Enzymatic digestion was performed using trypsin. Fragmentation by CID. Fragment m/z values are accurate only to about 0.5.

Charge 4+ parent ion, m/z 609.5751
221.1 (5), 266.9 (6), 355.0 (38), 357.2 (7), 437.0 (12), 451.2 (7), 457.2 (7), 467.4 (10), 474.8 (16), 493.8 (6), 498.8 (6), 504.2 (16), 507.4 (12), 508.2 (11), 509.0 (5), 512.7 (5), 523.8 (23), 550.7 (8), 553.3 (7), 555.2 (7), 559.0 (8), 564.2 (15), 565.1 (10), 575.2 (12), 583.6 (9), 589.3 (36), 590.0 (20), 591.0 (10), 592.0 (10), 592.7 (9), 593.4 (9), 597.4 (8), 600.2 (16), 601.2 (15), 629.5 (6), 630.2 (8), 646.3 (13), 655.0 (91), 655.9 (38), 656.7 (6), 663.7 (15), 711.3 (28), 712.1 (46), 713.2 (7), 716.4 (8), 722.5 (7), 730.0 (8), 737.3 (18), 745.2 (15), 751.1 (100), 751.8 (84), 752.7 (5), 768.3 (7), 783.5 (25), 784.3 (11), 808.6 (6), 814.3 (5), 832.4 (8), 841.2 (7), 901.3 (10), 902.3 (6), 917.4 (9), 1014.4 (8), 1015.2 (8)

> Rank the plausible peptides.
ALSQKEEDILMMLAAHVHLGTK (confidence 99%)

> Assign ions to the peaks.
| m/z | ion |
|---|---|
| 437.0 | y12^3 |
| 451.2 | b8^2 |
| 467.4 | y9^2 |
| 474.8 | y13^3 |
| 523.8 | y10^2 |
| 564.2 | b10^2 |
| 589.3 | y11^2 |
| 630.2 | b11^2 |
| 655.0 | y12^2 |
| 711.3 | y13^2 or b19^3 |
| 751.1 | y20^3 |
| 751.8 | b13^2 |
| 901.3 | b8 |
| 902.3 | b8 isotope |
| 1014.4 | b9 |

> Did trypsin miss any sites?
1 left uncut: after K5.

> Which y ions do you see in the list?
y9, y10, y11, y12, y13 and y20.

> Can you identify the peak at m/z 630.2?
The ion observed at m/z 630.2 is b11^2. It represents the first 11 residues (ALSQKEEDILM), charge 2+.